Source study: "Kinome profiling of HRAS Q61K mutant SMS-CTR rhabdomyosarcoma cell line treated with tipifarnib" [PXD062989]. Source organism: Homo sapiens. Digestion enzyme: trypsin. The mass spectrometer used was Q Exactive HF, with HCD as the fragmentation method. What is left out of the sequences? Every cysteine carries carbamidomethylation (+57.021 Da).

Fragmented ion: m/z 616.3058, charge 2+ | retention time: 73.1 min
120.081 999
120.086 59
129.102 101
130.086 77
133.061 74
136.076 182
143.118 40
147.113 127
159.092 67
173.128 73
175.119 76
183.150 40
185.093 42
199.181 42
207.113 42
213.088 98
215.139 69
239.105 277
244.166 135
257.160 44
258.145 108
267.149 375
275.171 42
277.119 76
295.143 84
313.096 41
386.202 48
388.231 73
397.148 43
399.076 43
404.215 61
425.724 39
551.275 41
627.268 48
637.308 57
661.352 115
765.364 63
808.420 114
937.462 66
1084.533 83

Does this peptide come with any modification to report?
No modification to report.

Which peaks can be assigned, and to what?
  147.11 y1
  275.17 y2
  404.22 y3
  661.35 y6
  808.42 y7
  937.46 y8
  1084.53 y9
  295.14 b2
  129.10 y1-H2O
  130.09 y1-NH3
  257.16 y2-H2O
  258.15 y2-NH3
  386.20 y3-H2O
  267.15 a2
  277.12 FE internal
  120.08 imm(F)

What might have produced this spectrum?
1. FFEFGSLEQK [secure]

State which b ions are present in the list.
b2.

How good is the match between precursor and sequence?
Expected m/z 616.3033; deviation +4.0 ppm.

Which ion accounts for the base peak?
The peak at m/z 120.081 is assigned to imm(F), which represents the immonium ion of phenylalanine.